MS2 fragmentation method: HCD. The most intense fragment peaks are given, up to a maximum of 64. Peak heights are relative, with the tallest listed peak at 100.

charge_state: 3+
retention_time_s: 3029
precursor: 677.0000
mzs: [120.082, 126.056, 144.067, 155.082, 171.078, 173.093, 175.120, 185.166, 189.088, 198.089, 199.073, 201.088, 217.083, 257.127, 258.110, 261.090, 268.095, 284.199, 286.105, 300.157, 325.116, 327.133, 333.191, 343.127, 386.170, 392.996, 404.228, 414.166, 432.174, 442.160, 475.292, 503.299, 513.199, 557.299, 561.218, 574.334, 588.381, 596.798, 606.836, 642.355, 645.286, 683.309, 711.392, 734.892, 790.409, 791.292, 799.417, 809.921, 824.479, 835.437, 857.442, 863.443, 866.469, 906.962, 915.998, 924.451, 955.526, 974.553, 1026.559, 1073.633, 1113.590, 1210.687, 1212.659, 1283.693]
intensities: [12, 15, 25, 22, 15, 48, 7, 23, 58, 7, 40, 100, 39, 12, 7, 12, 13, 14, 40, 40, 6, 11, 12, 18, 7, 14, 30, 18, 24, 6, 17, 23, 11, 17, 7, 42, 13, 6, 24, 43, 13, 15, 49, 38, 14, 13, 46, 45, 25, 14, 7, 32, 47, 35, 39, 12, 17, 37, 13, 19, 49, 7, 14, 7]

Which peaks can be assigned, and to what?
y1 175.120
y3 333.191
y4 404.228
y5 503.299
y6 574.334
y7 711.392
y8 824.479
y9 955.526
y10 1026.559
y11 1113.590
y11(2+) 557.299
y12 1212.659
y12(2+) 606.836
y13 1283.693
y13(2+) 642.355
y15(2+) 734.892
y16(2+) 799.417
y18(2+) 863.443
y19(2+) 906.962
b2 217.083
b5 432.174
b6 561.218
y16-H2O(2+) 790.409
b2-H2O 199.073
b3-H2O 286.105
b4-H2O 343.127
b5-H2O 414.166
a2 189.088
internal-AE-CO 173.093
internal-AE 201.088
internal-NAA 257.127
internal-GAE 258.110
internal-AENA 386.170

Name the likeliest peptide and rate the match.
1. DTSGAENAAVSAMLHAVAASR: 0.99

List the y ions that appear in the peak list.
y1, y3, y4, y5, y6, y7, y8, y9, y10, y11, y12, y13, y15, y16, y18 and y19.

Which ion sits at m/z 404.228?
The peak at m/z 404.228 belongs to y4, i.e. the last 4 residues (AASR), charge 1+.

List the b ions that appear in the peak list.
b2, b5 and b6.